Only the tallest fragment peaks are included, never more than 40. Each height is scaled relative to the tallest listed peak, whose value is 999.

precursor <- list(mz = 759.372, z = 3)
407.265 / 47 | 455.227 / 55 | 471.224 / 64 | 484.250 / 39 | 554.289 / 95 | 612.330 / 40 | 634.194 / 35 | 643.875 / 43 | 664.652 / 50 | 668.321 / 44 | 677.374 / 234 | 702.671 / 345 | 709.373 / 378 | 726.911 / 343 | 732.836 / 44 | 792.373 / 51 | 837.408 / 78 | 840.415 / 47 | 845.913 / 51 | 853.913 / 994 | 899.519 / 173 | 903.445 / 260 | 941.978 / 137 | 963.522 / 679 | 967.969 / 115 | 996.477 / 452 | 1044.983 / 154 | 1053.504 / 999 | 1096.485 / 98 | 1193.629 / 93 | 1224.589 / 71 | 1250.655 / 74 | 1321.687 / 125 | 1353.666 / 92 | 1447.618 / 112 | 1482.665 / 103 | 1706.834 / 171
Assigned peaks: 407.265 [y3 +FIK], 837.408 [y7], 1706.834 [y14], 853.913 [y14++], 903.445 [y15++ +V], 967.969 [y16++ +E], 996.477 [y17++ +G], 664.652 [y17+++], 702.671 [y18+++ +N], 471.224 [b5], 1053.504 [b10], 732.836 [y12-NH3++], 1044.983 [y18-NH3++]
Candidate: AVNGEVPKEEKEEEDGEFIK
Confidence: 0.90
Modifications: none
Elemental formula: C98H154N24O38
Theoretical neutral mass: 2275.0856 Da
Explained intensity: 54%
Cleavages seen: 8 of 19
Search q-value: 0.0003
Measured neutral mass: 2275.094 Da

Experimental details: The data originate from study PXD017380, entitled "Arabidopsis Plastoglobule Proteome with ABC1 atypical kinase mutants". Sample origin: Arabidopsis thaliana. Recorded for this sample: strain: Col-0; time: 2.5 weeks growth; medium: soil, 16 hour photoperiod. Digestion was done with trypsin. The peptides were measured on Q Exactive.